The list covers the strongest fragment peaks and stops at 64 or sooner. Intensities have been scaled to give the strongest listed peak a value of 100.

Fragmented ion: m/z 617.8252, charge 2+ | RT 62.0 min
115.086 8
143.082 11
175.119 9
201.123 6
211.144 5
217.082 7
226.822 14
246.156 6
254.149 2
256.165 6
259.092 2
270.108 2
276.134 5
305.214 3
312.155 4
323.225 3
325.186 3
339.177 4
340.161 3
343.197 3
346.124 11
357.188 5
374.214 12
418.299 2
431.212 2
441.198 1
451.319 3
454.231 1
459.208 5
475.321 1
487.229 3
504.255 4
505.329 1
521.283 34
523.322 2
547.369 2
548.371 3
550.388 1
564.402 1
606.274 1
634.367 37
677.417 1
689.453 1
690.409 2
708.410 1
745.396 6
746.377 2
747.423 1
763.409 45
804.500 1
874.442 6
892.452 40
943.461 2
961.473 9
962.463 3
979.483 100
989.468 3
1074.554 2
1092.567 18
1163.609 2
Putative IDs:
- AALSEELFQAR (confidence 0.99)
PTMs: none | Calculated monoisotopic mass: 1233.6354 Da | Mass error: +0.4 ppm | Protein match: Large ribosomal subunit protein uL29 (rpmC, Q6MJ22) | Stretches of unproven order: none
Fragment matches: 115.09 = a2; 143.08 = b2; 175.12 = y1; 201.12 = int LS; 217.08 = int SE; 246.16 = y2; 256.17 = b3; 259.09 = int EE; 276.13 = int FQ; 325.19 = b4-H2O; 343.20 = b4; 346.12 = int SEE; 357.19 = y3-NH3; 374.21 = y3; 454.23 = b5-H2O; 459.21 = int LSEE; 504.26 = y4-NH3; 521.28 = y4; 634.37 = y5; 745.40 = y6-H2O; 746.38 = y6-NH3; 763.41 = y6; 874.44 = y7-H2O; 892.45 = y7; 961.47 = y8-H2O; 962.46 = y8-NH3; 979.48 = y8; 1074.55 = y9-H2O; 1092.57 = y9; 1163.61 = y10

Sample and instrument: The sample was digested using trypsin. Spectra were acquired on Orbitrap Fusion Lumos.